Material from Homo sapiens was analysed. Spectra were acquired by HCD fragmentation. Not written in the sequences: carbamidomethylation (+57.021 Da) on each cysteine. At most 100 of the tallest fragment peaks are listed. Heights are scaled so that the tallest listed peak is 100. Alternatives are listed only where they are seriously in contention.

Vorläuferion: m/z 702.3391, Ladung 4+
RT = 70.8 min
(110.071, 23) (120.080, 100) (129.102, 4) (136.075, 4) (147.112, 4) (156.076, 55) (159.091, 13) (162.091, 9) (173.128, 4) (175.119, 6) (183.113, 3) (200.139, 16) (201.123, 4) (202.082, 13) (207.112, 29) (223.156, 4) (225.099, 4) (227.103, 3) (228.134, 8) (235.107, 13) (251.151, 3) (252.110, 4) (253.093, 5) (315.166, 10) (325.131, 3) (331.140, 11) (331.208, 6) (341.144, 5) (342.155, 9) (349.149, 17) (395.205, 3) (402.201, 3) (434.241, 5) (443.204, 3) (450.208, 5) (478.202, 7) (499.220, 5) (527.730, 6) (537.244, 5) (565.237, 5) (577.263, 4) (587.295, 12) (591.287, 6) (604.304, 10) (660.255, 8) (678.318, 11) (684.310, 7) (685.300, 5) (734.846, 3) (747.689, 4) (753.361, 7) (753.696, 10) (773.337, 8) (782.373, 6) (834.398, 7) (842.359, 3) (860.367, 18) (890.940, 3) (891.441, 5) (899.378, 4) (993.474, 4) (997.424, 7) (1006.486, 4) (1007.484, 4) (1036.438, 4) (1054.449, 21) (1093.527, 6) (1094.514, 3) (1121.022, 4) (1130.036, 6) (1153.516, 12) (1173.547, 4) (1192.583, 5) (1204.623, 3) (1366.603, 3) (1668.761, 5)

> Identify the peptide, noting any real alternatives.
FSNISPENHISLTNVVGHSLGCTWH (confidence 99%)

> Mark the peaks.
y1 156.076 | y2 342.155 | y3 443.204 | y5 660.255 | y6 773.337 | y7 860.367 | y8 997.424 | y8^2+ 499.220 | y9 1054.449 | y9^2+ 527.730 | y10 1153.516 | y10^2+ 577.263 | y15^2+ 834.398 | y16^2+ 890.940 | y20^3+ 753.361 | y21^3+ 782.373 | b2 235.107 | b3 349.149 | y7-H2O 842.359 | y9-H2O 1036.438 | y18-H2O^2+ 1007.484 | y20-NH3^2+ 1121.022 | b3-H2O 331.140 | a2 207.112 | internal-IS-CO 173.128 | internal-IS-H2O 183.113 | internal-NI-CO 200.139 | internal-IS 201.123 | internal-SN 202.082 | internal-HI-CO 223.156 | internal-HS 225.099 | internal-PE 227.103 | internal-NI 228.134 | internal-HI 251.151 | internal-NH 252.110 | internal-SNI 315.166 | internal-PEN 341.144 | internal-GHSL 395.205 | internal-PENH 478.202 | internal-PENHI 591.287 | internal-PENHIS 678.318 | immonium H 110.071 | immonium F 120.080 | immonium W 159.091 | y20^3+ isotope 753.696 | y16^2+ isotope 891.441

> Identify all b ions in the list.
b2 and b3.

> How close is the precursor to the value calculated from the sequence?
Compared with the calculated m/z (702.3396), the error amounts to -0.7 ppm.

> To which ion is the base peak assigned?
m/z 120.080: immonium F, the immonium ion of phenylalanine.